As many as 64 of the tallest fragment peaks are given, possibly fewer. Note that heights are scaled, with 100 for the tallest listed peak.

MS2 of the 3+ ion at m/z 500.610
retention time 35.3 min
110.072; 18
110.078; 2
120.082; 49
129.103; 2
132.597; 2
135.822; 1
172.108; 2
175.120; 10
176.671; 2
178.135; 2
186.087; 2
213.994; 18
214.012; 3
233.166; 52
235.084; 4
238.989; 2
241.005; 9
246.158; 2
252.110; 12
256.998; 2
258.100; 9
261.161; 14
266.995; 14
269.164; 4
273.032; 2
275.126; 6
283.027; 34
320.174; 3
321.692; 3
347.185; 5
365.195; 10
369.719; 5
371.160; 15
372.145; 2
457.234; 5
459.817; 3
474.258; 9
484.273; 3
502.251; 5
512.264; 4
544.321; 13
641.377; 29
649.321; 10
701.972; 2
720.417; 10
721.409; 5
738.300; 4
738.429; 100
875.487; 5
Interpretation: LFINHHPPGQIAR
ID confidence: 0.90
Alternatives: none
Formula: C69H106N22O16
Backbone bonds with an ion: 7 of 12
From protein: Cyclin-Y (CCNY, Q8ND76)
Measured neutral mass: 1498.808 Da
Stretches of unproven order: L1-F2, I3-H5, G9-I11
Ions assigned:
imm. H	110.072
imm. F	120.082
y1+	175.120
GQ internal	186.087
a2+	233.166
y2+	246.158
NH internal	252.110
b2+	261.161
HH internal	275.126
INH internal	365.195
y7++	369.719
FINH internal	512.264
y5+	544.321
y6+	641.377
y7-NH3+	721.409
y7+	738.429
y8+	875.487

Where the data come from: Sample organism: Homo sapiens. The method of fragmentation was HCD.